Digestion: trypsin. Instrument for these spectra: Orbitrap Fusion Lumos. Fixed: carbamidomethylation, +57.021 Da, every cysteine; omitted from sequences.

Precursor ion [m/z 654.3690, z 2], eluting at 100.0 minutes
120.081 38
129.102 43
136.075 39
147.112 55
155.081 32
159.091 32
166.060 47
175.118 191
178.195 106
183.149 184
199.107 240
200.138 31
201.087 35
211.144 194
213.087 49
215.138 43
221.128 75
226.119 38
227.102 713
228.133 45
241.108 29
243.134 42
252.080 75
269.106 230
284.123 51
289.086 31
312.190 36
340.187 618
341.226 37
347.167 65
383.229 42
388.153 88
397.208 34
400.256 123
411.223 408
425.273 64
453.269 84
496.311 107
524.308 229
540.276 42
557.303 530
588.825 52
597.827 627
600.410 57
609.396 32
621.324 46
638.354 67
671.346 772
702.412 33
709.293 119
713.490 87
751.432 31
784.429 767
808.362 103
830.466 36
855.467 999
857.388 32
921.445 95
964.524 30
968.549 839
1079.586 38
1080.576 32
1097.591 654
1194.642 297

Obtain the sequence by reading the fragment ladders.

Precursor m/z 654.3690 at 2+ works out to 1306.723 Da neutral mass.

y ions: C-terminus first, starting mass water plus a proton (19.018):
y1 175.118: +156.100 = R
y3 347.167: +172.049 = possibly D + G
y5 557.303: +210.136 = possibly L/I + P
y6 671.346: +114.043 = N
y7 784.429: +113.083 = L/I
y8 855.467: +71.038 = A
y9 968.549: +113.082 = L/I
y10 1097.591: +129.042 = E
y11 1194.642: +97.051 = P
From: last y ion; to: whole peptide (MH+); difference: 113.09 = L/I

b series, N-terminal residue first, counted from a proton (1.007):
b2 211.144: +210.137 = possibly L/I + P
b3 340.187: +129.043 = E
b4 453.269: +113.082 = L/I
b5 524.308: +71.039 = A
b7 751.432: +227.124 = possibly A + R, or L/I + N, or Q + V

From these steps alone: LPELALN<210.136><172.049>R. I and L are not distinguished.

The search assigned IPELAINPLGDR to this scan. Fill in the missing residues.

PL weighs 210.137, for the gap of 210.136.
GD weighs 172.048, for the gap of 172.049.
Its calculated mass is 1306.725 Da, and the precursor gives 1306.723.

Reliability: very high
Annotation: 175.118 y1; 183.149 a2; 199.107 int. PE-CO; 200.138 int. IN-CO; 211.144 b2; 215.138 int. EL-CO; 227.102 int. PE; 228.133 int. IN; 243.134 int. EL; 312.190 a3; 340.187 b3; 347.167 y3; 411.223 int. PELA; 425.273 a4; 453.269 b4; 496.311 a5; 524.308 b5; 540.276 y5-NH3; 557.303 y5; 588.825 y11-H2O 2+; 597.827 y11 2+; 638.354 int. PELAIN; 671.346 y6; 751.432 b7; 784.429 y7; 855.467 y8; 968.549 y9; 1079.586 y10-H2O; 1080.576 y10-NH3; 1097.591 y10; 1194.642 y11